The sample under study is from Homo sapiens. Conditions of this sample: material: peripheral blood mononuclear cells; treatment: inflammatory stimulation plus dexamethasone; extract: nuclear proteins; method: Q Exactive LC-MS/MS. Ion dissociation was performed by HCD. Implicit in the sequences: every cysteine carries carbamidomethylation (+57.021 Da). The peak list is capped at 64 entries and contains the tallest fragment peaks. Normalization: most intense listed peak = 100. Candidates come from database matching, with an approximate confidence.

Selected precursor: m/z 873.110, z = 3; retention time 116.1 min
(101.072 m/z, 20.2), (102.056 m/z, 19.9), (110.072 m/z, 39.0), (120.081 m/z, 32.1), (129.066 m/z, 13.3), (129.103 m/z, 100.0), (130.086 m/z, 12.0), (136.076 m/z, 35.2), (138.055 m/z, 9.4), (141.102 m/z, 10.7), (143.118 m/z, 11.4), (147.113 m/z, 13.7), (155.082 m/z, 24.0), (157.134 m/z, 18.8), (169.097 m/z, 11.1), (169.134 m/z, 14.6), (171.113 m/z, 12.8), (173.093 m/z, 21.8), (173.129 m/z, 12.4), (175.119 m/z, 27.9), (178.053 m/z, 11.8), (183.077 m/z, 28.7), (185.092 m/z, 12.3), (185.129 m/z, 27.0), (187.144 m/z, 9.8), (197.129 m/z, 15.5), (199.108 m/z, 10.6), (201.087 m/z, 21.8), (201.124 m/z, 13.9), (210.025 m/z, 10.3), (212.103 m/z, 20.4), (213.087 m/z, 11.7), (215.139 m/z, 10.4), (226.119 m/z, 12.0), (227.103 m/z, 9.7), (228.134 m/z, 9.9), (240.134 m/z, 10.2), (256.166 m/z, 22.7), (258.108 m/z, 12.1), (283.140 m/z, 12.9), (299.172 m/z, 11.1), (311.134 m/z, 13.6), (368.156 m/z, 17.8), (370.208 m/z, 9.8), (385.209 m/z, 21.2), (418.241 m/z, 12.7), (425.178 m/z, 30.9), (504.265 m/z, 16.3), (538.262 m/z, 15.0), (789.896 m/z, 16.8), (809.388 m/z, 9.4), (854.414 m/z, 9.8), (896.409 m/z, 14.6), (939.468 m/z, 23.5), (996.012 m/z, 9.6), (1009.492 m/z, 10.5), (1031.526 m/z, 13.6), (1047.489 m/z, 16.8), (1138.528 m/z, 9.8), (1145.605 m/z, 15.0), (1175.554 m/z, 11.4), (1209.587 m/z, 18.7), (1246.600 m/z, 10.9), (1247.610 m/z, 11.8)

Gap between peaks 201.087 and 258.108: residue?
A gap of 57.021 fits glycine (G), residue mass 57.021.

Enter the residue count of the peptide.
A total of 26 residues.

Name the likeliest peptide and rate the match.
{"EAGAGGLAIAVEGPSKAEISFEDRKD": 0.99}

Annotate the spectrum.
120.081  immonium F
425.178  b6-H2O+
183.077  b2-H2O+
939.468  y17++
256.166  internal AIA
201.087  b2+
173.093  a2+
102.056  a1+
1209.587  y10+
368.156  b5-H2O+
789.896  y14++
538.262  b7-H2O+
896.409  y7+
1031.526  y19++
311.134  b4-H2O+
418.241  y3+
258.108  b3+
299.172  internal AGGL
1009.492  y8+
228.134  internal GGL
1138.528  y9+
854.414  y15++
370.208  internal GPSK
996.012  y18++
809.388  y6+

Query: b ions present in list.
b2 and b3.

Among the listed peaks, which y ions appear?
y3, y6, y7, y8, y9, y10, y14, y15, y17, y18 and y19.

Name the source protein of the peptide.
Filamin-A (FLNA, P21333), residues 2265 to 2290.

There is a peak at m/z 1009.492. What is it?
The ion y8+ accounts for m/z 1009.492: the last 8 residues (ISFEDRKD), charge 1+.